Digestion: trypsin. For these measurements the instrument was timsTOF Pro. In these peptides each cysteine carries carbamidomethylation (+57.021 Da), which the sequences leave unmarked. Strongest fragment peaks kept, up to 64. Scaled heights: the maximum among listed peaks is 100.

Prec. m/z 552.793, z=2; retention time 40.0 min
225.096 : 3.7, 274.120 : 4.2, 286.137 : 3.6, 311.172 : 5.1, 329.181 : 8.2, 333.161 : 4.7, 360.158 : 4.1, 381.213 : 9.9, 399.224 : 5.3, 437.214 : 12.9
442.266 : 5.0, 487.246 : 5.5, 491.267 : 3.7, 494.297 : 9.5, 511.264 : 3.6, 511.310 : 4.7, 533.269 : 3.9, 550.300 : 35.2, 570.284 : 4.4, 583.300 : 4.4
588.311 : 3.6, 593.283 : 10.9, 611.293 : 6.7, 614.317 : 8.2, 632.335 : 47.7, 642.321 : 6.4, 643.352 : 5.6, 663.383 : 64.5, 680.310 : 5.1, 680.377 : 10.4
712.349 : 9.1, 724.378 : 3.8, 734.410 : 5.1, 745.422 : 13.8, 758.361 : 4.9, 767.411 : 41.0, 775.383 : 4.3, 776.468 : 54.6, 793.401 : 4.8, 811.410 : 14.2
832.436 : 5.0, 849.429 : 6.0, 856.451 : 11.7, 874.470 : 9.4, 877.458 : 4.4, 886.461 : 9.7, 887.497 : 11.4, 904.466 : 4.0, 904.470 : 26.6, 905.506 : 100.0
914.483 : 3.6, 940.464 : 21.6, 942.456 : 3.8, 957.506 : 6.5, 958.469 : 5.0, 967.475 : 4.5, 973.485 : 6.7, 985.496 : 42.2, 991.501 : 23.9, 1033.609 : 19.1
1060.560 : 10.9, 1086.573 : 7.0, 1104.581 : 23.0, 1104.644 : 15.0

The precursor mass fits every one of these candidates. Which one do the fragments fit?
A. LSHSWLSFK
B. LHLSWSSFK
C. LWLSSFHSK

Choose A, LSHSWLSFK.

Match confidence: very high, 99%
Fragment matches:
m/z 767.411: y6
m/z 991.501: y8
m/z 1104.581: parent
m/z 940.464: b8-H2O
m/z 811.410: b7
m/z 593.283: b5-H2O
m/z 680.377: y5
m/z 381.213: y3
m/z 886.461: y7-H2O
m/z 494.297: y4
m/z 973.485: y8-H2O
m/z 611.293: b5
m/z 487.246: y8-H2O²⁺
m/z 958.469: b8
m/z 793.401: b7-H2O
m/z 583.300: a5
m/z 904.466: y7
m/z 724.378: b6